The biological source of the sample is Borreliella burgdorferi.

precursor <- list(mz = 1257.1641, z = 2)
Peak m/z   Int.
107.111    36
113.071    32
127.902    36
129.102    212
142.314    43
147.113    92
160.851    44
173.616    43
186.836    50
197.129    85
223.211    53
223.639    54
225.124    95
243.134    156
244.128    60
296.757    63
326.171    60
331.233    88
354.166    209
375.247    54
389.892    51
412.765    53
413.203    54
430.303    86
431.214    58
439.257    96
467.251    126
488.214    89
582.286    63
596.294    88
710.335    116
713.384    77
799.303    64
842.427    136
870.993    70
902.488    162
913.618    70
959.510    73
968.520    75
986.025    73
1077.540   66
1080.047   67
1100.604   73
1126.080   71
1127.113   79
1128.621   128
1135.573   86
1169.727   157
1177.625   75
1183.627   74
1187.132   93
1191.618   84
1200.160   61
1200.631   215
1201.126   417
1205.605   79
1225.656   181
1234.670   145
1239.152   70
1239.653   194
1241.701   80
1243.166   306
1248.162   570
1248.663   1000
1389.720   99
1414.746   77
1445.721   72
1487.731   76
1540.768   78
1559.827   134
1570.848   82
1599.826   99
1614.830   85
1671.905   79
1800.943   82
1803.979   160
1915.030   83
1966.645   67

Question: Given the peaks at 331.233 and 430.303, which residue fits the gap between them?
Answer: A gap of 99.070 fits valine (V), residue mass 99.068.

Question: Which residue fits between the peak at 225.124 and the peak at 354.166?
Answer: Subtraction gives 129.042, which matches the residue mass of glutamate (E) (129.043).

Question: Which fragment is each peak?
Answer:
147.113 → y1 +K
331.233 → y3 +AI
430.303 → y4 +V
913.618 → y8
1169.727 → y11 +GAQ
1803.979 → y16
902.488 → y16^2
959.510 → y17^2 +N
225.124 → b2 +[-18.0106]-EI
354.166 → b3 +E
467.251 → b4 +L
596.294 → b5 +E
710.335 → b6 +N
129.102 → y1-H2O
197.129 → a2
326.171 → a3
439.257 → a4
488.214 → ENPF internal

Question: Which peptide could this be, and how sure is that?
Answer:
  [-18.0106]-EIELENPFENM[+15.9949]GAQLLKEVAIK: 90%